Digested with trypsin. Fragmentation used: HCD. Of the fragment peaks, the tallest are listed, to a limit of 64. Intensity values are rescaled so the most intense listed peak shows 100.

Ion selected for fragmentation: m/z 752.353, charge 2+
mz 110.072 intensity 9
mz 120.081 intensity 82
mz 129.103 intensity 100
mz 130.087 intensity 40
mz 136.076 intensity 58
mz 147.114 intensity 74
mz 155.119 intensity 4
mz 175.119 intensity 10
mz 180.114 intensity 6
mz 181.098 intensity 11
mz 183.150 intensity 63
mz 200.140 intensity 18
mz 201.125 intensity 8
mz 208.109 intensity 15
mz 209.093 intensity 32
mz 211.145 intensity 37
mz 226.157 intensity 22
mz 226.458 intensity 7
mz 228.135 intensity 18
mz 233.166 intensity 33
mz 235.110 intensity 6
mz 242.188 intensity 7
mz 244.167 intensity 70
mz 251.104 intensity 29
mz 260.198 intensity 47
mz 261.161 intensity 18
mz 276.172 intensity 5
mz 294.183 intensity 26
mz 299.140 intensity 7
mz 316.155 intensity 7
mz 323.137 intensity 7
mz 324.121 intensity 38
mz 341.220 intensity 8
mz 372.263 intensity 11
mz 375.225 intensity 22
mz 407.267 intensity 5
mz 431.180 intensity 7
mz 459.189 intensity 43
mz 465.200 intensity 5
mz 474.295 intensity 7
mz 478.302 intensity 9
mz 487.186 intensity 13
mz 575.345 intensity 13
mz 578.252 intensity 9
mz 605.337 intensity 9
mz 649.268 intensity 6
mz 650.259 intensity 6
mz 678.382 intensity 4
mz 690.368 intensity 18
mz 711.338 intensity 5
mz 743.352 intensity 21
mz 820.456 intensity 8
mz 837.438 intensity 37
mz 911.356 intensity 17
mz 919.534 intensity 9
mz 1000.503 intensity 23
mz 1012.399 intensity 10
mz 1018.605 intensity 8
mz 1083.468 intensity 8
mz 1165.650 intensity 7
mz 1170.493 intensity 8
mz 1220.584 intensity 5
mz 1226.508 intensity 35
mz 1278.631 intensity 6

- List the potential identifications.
  QPDYYFDTVDLK
Estimated confidence: 99%

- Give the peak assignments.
  immonium F = 120.081, y1-H2O = 129.103, y1-NH3 = 130.087, immonium Y = 136.076, y1 = 147.114, internal TV = 201.125, b2-H2O = 208.109, b2-NH3 = 209.093, y2-H2O = 242.188, y2 = 260.198, b3-H2O = 323.137, b3-NH3 = 324.121, y3 = 375.225, internal DTVD = 431.180, y4 = 474.295, b4-NH3 = 487.186, y5 = 575.345, b5-H2O = 649.268, y6 = 690.368, precursor-H2O^2+ = 743.352, y7 = 837.438, b7-H2O = 911.356, y8 = 1000.503, b10-H2O = 1226.508

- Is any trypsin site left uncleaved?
  Missed sites: 0.